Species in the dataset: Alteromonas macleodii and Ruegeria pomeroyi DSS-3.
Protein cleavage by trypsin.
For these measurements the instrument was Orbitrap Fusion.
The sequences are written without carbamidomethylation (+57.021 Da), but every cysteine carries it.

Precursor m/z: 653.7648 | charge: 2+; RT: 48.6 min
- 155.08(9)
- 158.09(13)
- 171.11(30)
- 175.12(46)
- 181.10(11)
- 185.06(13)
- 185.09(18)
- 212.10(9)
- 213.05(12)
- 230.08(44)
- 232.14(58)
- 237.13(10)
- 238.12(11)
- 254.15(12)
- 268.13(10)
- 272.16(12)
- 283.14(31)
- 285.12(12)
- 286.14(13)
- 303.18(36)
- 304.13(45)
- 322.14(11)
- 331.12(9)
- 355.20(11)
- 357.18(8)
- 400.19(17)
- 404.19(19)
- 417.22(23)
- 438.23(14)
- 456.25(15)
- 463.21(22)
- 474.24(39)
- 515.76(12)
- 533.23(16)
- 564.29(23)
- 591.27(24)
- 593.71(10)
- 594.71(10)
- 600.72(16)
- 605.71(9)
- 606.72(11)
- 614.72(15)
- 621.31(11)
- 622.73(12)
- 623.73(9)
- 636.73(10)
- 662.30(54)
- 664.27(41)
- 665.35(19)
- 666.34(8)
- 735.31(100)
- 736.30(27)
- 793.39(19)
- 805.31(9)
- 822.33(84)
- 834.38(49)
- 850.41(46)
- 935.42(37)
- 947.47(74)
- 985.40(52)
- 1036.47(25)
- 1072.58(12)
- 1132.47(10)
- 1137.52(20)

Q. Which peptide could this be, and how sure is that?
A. SSFYCAQCQR
Match confidence: strong, 90%

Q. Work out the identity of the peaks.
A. y6 (822.33), y5 (662.30), y7 (985.40), y1 (175.12), b3-18 (304.13), y2 (303.18), y4 (591.27), y3 (463.21), y1-17 (158.09), b3 (322.14), y8 (1132.47), y6-17 (805.31)
Probably mixed in: VATTTVAMEGDGR, charge 2, m/z 654.32; its peaks: b2 (171.11), y2 (232.14), b3 (272.16), y4 (404.19), y5 (533.23), y6 (664.27), y7 (735.31), y8 (834.38), y9 (935.42), y10 (1036.47), y11 (1137.52)